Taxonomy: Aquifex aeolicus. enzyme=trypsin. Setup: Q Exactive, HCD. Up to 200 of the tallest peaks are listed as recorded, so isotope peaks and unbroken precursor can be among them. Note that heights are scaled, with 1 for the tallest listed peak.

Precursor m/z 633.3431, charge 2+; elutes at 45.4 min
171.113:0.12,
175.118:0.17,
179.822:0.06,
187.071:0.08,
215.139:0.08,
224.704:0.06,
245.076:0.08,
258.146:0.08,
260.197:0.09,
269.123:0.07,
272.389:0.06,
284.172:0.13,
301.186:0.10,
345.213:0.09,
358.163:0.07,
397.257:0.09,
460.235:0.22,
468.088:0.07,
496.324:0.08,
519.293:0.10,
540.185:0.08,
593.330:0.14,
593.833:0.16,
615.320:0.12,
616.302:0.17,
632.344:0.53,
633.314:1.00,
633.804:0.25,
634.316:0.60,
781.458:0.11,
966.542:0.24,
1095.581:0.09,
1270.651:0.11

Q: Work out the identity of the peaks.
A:
- 966.542: y10
- 284.172: y2
- 171.113: b2
- 781.458: y7
- 1095.581: y11
- 397.257: y3
- 496.324: y4

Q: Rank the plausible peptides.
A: VAEGGAN(+0.98)AVVLHK (85%)

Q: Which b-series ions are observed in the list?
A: b2.

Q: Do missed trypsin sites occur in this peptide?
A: No.

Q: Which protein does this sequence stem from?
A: 2-amino-3,7-dideoxy-D-threo-hept-6-ulosonate synthase (aroA', O67506), residues 47 to 59.

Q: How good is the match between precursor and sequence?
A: The calculated m/z equals 633.3461; accordingly, the error equals -4.7 ppm.